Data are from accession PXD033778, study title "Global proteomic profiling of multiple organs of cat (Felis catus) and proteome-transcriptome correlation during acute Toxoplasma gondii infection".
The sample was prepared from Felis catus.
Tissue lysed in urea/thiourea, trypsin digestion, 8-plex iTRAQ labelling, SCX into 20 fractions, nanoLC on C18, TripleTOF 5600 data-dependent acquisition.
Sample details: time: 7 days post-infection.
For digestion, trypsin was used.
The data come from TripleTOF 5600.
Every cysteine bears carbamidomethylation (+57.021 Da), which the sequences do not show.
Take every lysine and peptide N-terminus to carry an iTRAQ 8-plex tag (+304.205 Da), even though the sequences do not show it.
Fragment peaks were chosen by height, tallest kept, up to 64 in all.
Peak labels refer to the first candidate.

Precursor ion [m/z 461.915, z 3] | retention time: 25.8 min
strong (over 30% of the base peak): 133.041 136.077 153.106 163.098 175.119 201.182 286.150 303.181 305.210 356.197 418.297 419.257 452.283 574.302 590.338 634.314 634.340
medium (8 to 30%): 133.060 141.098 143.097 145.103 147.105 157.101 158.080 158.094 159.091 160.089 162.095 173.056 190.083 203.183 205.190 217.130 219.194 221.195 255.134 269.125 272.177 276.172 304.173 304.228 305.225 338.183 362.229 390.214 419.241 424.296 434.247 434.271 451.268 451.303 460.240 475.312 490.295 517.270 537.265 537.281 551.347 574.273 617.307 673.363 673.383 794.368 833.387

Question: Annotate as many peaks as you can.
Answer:
* 158.094 = y1-NH3
* 175.119 = y1
* 276.172 = y2
* 305.210 = whole tag
* 356.197 = y3-NH3
* 452.283 = b1
* 517.270 = y5
* 551.347 = b2
* 574.302 = y6
* 673.363 = y7
* 833.387 = y8

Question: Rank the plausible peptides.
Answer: FVCVGGSPTR
Confidence: 99%